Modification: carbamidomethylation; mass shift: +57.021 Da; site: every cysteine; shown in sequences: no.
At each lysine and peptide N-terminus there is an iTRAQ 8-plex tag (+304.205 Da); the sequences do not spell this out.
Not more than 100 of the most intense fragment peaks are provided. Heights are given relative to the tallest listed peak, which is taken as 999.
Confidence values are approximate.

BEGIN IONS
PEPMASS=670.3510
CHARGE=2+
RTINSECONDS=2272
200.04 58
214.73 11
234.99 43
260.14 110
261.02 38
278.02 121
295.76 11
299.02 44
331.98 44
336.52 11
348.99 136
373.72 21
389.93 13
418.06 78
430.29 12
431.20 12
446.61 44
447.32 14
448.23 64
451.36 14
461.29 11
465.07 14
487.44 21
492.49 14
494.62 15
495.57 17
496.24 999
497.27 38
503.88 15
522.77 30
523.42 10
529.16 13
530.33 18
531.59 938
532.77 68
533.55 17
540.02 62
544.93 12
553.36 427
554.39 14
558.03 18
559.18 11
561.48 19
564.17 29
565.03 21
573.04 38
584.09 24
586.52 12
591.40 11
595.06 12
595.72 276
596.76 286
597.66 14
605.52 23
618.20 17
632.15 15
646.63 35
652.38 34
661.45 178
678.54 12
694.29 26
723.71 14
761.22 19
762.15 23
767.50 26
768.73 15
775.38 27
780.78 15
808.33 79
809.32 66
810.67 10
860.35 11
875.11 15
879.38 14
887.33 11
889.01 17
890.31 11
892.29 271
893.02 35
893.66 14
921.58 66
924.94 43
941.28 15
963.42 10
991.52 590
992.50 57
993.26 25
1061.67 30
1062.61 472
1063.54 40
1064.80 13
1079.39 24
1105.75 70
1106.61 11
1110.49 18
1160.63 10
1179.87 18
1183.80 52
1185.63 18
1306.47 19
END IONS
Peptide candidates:
#1 LIDDMVAQM (prob. 99%)
PTMs: only the fixed ones | Theoretical neutral mass: 1338.6830 Da | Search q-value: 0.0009 | Precursor neutral mass: 1338.687 Da | Order not fixed by the main ion series: L1-I2, D4-M5, Q8-M9
Annotated peaks:
| m/z | ion |
|---|---|
| 260.14 | y2-H2O |
| 278.02 | y2 |
| 348.99 | y3 |
| 448.23 | y4 |
| 531.59 | b2 |
| 532.77 | b2 isotope |
| 661.45 | prec-H2O++ |
| 694.29 | y6 |
| 892.29 | b5 |
| 991.52 | b6 |
| 992.50 | b6 isotope |
| 1062.61 | b7 |
| 1063.54 | b7 isotope |

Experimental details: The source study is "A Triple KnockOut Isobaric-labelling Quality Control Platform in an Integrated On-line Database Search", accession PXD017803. The sample derives from Saccharomyces cerevisiae. Proteins were digested with trypsin. Peptides were fragmented with CID. The fragment scans are low resolution (about ±0.5 m/z).